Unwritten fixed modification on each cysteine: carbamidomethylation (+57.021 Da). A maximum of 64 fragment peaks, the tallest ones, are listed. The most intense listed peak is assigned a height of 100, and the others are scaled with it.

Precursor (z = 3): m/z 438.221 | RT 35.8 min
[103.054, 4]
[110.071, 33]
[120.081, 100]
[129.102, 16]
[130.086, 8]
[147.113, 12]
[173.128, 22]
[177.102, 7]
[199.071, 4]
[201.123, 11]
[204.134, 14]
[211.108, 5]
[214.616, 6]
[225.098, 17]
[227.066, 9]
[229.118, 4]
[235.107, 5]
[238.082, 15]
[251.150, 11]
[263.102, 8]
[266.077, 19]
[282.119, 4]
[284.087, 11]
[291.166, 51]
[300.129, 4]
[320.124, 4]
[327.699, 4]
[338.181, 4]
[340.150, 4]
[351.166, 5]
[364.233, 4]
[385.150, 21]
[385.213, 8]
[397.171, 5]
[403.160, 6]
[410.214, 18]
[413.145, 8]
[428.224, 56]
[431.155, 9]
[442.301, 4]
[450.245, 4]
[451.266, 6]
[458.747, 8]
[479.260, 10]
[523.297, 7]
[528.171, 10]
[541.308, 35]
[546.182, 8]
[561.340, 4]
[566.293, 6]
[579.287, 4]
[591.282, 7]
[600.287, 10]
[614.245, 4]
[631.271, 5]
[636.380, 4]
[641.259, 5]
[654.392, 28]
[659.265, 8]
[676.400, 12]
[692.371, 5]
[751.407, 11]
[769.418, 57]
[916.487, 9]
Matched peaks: 147.113 = y1 | 204.134 = y2 | 291.166 = y3 | 428.224 = y4 | 214.616 = y4++ | 541.308 = y5 | 654.392 = y6 | 327.699 = y6++ | 769.418 = y7 | 385.213 = y7++ | 916.487 = y8 | 458.747 = y8++ | 600.287 = y11++ | 211.108 = b2 | 340.150 = b3 | 397.171 = b4 | 659.265 = b6 | 129.102 = y1-H2O | 130.086 = y1-NH3 | 410.214 = y4-H2O | 523.297 = y5-H2O | 636.380 = y6-H2O | 751.407 = y7-H2O | 591.282 = y11-H2O++ | 641.259 = b6-H2O | 631.271 = a6 | 199.071 = internal N(-17.03)E-CO | 201.123 = internal DL-CO | 225.098 = internal HS | 227.066 = internal N(-17.03)E | 229.118 = internal DL | 235.107 = internal FD-CO | 251.150 = internal LH | 263.102 = internal FD | 266.077 = internal N(-17.03)EG-H2O | 282.119 = internal HSG | 284.087 = internal N(-17.03)EG | 320.124 = internal GFD | 338.181 = internal LHS | 364.233 = internal LLH | 431.155 = internal N(-17.03)EGF | 451.266 = internal LLHS | 479.260 = internal DLLH | 110.071 = immonium H | 120.081 = immonium F
Rank 1: IN(-17.03)EGFDLLHSGK (likely)
Precursor neutral mass: 1311.641 Da

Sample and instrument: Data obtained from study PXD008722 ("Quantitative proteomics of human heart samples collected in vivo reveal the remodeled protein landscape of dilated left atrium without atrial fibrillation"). organism=Homo sapiens. Experimental condition: material: right atrium biopsy; clinical group: mitral valve regurgitation; fraction: 3. Proteins were proteolysed with trypsin. Data were collected with HCD fragmentation on Q Exactive.